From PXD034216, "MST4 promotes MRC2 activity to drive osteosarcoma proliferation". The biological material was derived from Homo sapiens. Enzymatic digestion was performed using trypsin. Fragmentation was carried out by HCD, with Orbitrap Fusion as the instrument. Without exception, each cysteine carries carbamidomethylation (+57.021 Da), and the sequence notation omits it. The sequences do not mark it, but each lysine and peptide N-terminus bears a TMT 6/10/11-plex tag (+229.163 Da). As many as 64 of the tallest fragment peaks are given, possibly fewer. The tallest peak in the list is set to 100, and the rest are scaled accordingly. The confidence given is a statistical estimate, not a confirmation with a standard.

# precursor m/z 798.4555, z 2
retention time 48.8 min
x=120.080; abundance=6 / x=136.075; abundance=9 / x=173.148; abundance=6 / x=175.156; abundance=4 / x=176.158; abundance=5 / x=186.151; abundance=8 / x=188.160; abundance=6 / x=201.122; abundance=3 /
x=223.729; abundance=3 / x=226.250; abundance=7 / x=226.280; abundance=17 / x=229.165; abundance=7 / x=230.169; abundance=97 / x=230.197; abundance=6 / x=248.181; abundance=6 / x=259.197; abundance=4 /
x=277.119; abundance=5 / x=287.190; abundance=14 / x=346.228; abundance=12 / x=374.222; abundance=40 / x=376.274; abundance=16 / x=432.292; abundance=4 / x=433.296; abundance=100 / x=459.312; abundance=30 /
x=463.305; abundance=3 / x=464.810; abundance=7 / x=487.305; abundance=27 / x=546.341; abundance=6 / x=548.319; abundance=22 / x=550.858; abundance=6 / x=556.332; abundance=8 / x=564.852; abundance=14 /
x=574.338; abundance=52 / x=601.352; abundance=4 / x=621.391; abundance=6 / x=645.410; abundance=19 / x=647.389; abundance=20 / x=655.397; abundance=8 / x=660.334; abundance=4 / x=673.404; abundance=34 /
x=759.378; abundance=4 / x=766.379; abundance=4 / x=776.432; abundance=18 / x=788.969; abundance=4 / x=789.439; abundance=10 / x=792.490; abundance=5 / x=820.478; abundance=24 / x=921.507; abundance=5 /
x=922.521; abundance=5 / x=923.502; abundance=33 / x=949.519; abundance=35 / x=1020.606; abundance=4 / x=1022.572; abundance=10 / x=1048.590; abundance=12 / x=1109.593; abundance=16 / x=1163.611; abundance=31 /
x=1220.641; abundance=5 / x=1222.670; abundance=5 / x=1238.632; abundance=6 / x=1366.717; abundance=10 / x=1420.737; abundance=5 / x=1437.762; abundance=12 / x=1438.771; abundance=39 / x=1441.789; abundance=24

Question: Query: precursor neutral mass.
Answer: Taking the proton mass 1.00728 off the m/z and then multiplying by 2 gives 1594.896 Da.

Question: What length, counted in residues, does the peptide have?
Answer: 11 amino acid residues.

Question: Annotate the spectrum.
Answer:
376.27 y1 +K
433.30 y2 +G
548.32 y3 +D
647.39 y4 +V
776.43 y5 +E
923.50 y6 +F
1022.57 y7 +V
1109.59 y8 +S
1222.67 y9 +I
287.19 b1 +G
374.22 b2 +S
487.31 b3 +I
574.34 b4 +S
673.40 b5 +V
820.48 b6 +F
949.52 b7 +E
1048.59 b8 +V
1163.61 b9 +D
1220.64 b10 +G
556.33 b4-H2O
655.40 b5-H2O
259.20 a1
346.23 a2
459.31 a3
546.34 a4
645.41 a5
789.44 parent-H2O²⁺
201.12 int SI
277.12 int FE
120.08 F immonium
230.17 whole tag

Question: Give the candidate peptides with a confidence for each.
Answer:
* GSISVFEVDGK, 0.99

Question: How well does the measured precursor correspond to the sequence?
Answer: The calculated m/z is 798.4559, so the error is -0.5 ppm.

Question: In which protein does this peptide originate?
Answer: Histone acetyltransferase KAT7 (KAT7, O95251), residues 402 to 412.